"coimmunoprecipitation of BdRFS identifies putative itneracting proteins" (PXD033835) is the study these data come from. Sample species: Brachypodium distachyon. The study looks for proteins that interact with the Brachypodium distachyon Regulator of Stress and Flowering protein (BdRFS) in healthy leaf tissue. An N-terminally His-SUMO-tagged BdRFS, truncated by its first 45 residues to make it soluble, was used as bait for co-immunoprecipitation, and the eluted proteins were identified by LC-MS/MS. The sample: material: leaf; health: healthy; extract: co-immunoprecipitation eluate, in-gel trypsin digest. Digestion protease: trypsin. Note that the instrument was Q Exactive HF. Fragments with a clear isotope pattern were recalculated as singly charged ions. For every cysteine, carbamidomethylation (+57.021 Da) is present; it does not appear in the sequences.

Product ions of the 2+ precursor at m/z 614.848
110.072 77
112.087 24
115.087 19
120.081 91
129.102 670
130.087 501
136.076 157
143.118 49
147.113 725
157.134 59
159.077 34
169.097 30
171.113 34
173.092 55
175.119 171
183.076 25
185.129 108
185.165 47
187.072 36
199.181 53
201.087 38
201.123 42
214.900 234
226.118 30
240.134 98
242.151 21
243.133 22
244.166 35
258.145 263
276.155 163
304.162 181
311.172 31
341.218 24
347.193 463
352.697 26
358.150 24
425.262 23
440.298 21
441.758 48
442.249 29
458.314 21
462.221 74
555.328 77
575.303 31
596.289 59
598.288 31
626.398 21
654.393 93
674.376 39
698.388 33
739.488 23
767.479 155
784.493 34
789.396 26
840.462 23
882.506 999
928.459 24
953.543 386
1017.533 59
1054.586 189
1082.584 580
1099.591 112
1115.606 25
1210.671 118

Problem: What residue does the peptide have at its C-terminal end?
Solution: K (lysine).

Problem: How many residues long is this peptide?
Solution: Residue count: 11.

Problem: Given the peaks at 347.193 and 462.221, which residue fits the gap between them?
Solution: The residue matching the gap of 115.028 is aspartate (D), residue mass 115.027.

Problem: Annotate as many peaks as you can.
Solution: 147.113: y1 | 276.155: y2 | 347.193: y3 | 462.221: y4 | 575.303: y5 | 674.376: y6 | 789.396: y7 | 1115.606: y10 | 185.129: b2 | 440.298: b4 | 555.328: b5 | 654.393: b6 | 767.479: b7 | 882.506: b8 | 441.758: b8(2+) | 953.543: b9 | 1082.584: b10 | 129.102: y1-H2O | 130.087: y1-NH3 | 258.145: y2-H2O | 157.134: a2 | 626.398: a6 | 739.488: a7 | 1054.586: a10 | 143.118: internal AV-CO | 159.077: internal DA-CO | 171.113: internal AV | 173.092: internal AE-CO | 183.076: internal AE-H2O | 187.072: internal DA | 201.087: internal AE | 112.087: imm R-NH3

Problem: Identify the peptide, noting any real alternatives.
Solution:
- IAVRDVLDAEK, probability 99%